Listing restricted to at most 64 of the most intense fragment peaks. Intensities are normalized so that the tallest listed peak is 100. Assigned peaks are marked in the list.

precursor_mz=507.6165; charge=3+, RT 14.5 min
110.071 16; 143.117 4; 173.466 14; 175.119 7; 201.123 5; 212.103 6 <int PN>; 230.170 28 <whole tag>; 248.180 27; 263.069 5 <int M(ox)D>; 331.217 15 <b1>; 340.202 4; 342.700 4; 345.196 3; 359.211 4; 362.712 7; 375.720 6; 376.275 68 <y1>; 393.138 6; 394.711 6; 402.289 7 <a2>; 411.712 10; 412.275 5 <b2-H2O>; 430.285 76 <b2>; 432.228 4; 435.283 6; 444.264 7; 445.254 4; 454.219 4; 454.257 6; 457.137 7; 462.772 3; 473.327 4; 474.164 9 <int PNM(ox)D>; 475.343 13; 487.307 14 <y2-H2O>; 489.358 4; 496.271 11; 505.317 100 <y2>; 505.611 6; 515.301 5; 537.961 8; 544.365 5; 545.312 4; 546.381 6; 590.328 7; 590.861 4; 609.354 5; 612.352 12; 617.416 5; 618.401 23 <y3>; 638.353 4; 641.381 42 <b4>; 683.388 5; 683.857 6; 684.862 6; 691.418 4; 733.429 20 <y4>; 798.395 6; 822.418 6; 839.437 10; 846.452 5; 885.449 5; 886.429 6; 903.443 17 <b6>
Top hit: (tmt)-TVPNM(ox)DIEK(tmt)
Reliability: 99%
Chemical formula: C60[13C]8H115N13[15N]2O21S
Precursor mass error: -3.0 ppm
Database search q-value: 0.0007

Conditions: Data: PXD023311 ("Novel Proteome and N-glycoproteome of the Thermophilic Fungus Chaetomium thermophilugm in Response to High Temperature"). The sample analysed here came from Thermochaetoides thermophila. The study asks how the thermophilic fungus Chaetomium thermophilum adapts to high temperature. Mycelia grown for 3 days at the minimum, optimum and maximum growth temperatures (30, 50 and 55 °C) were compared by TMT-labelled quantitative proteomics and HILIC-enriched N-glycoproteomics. Sample conditions: strain: CGMCC 3.17990; material: mycelium; medium: CCM medium; time: 3 days growth; temperature: 30, 50 and 55 °C mixed in one TMT set; fraction: 10. Protease for the digest: trypsin. The instrument was Q Exactive Plus, and the fragmentation method was HCD.